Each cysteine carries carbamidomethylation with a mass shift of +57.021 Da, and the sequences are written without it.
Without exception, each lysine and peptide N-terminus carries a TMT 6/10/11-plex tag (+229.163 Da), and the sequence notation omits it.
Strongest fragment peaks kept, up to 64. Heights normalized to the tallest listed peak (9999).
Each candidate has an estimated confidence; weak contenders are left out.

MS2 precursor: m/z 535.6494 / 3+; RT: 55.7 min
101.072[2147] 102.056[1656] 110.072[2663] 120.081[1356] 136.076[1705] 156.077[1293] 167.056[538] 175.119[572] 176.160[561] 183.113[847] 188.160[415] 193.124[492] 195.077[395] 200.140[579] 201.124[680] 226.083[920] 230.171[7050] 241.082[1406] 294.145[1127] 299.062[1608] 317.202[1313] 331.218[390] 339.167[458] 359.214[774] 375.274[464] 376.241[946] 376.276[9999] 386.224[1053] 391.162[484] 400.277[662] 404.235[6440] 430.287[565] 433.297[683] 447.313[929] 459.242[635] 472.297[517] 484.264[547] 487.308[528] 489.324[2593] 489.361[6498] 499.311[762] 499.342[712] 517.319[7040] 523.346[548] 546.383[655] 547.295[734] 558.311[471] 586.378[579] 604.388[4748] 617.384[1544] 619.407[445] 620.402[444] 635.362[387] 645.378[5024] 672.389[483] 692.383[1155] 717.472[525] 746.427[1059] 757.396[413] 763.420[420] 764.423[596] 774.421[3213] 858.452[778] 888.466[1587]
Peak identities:
  376.276 y1 +K
  489.361 y2 +L
  604.388 y3 +D
  717.472 y4 +L
  317.202 b1 +S
  404.235 b2 +S
  517.319 b3 +L
  645.378 b4 +Q
  774.421 b5 +E
  888.466 b6 +N
  586.378 y3-H2O
  386.224 b2-H2O
  499.311 b3-H2O
  757.396 b5-NH3
  376.241 a2
  489.324 a3
  617.384 a4
  746.427 a5
  183.113 int(SL-H2O)
  201.124 int(SL)
  101.072 immonium Q
  102.056 immonium E
  230.171 intact tag
ID: SSLQENLDLK 99%
Mods: only the fixed ones
Molecular formula: C64[13C]8H123N15[15N]2O23
Monoisotopic mass: 1603.9187 Da
Share of listed intensity explained: 69%
Neutral mass: 1603.926 Da
Residues whose order the peaks leave open: none

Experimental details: Biological source: Mus musculus. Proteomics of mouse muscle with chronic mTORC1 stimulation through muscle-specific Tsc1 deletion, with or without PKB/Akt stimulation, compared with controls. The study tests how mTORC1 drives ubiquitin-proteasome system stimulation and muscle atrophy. Recorded for this sample: material: skeletal muscle. Digestion protease: trypsin. For these measurements the instrument was Q Exactive HF.